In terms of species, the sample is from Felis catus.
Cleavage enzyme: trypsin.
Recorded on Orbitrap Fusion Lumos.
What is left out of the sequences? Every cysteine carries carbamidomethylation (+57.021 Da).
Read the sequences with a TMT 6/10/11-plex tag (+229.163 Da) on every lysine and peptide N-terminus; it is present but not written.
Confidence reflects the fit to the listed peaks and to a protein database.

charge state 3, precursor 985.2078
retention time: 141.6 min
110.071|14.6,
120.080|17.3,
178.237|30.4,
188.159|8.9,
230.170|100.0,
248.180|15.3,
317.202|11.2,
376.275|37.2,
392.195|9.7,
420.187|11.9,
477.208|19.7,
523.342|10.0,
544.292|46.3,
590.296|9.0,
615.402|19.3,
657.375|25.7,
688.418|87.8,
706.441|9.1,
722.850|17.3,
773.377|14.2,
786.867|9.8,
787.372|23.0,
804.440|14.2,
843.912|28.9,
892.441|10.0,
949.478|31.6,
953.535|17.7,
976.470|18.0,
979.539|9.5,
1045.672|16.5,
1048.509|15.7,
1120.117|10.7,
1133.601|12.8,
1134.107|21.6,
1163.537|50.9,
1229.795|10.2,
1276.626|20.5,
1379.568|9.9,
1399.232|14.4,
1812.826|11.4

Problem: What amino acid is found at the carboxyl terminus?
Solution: That is lysine (K).

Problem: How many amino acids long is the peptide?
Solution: A total of 20 residues.

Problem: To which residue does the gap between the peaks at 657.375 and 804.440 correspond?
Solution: The gap is 147.065, which matches phenylalanine (F), residue mass 147.068.

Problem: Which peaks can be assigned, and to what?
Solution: 120.08 is immonium F; 230.17 is whole tag; 376.28 is y(1); 523.34 is y(5)++; 544.29 is b(3); 615.40 is y(7)++; 657.38 is b(4); 688.42 is y(4); 804.44 is b(5); 979.54 is precursor-NH3+++; 1045.67 is y(5); 1048.51 is b(7); 1133.60 is b(16)++; 1134.11 is b(16)++ M+1; 1163.54 is b(8); 1229.80 is y(7); 1276.63 is b(9)

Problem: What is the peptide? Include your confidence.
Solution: AQDIFEDDIFATEAIKPSQK (prob. 99%)

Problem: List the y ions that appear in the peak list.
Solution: y1, y4, y5 and y7.

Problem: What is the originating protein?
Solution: FAM21/CAPZIP domain-containing protein (LOC101096765, A0ABI7WTT3), residues 1222 to 1241.

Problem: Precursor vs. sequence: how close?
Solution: The expected m/z is 985.2090, making the error -1.3 ppm.

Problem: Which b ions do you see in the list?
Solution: b3, b4, b5, b7, b8, b9 and b16.